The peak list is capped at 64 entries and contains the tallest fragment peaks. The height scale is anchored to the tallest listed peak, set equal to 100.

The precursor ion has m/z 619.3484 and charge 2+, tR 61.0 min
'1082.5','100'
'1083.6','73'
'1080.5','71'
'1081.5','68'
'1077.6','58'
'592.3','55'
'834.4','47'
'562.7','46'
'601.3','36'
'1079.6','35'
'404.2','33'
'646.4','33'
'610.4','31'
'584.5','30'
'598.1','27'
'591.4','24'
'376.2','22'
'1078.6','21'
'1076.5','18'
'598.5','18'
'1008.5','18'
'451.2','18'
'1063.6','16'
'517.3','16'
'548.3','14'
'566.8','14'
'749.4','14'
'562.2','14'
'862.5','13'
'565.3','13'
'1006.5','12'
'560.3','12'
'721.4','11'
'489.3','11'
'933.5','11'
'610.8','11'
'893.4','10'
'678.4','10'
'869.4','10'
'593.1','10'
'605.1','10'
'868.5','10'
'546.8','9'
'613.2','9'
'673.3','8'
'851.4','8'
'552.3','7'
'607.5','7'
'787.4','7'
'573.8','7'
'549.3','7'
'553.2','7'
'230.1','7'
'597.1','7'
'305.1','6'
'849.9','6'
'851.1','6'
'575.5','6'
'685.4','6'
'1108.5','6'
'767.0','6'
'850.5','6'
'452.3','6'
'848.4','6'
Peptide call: [TMTpro]-VLESC[Carbamidomethyl]LGR
Probability: 99%
Calculated monoisotopic mass: 1236.6821 Da
Matched intensity: 24%
Neutral mass: 1236.682 Da
Order not shown by the fragments: S4-C5
Ions assigned:
ion	m/z
a1	376.2
b1	404.2
a2	489.3
b2	517.3
y5	592.3
y5 iso1	593.1
prec-H2O²⁺	610.4
b3	646.4
y6	721.4
y7	834.4
b5	893.4
b6	1006.5
b7	1063.6

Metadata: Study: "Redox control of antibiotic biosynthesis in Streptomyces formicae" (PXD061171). Taxonomy: Streptomyces formicae. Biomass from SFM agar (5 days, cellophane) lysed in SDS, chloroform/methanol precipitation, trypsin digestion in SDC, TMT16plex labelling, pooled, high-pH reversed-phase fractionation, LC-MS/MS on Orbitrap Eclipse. Sample details: material: whole-cell biomass; medium: SFM agar; time: 5 days growth. Proteins were digested with trypsin. Precursors were fragmented using CID; instrument: Orbitrap Eclipse. Fragment m/z values are accurate only to about 0.5.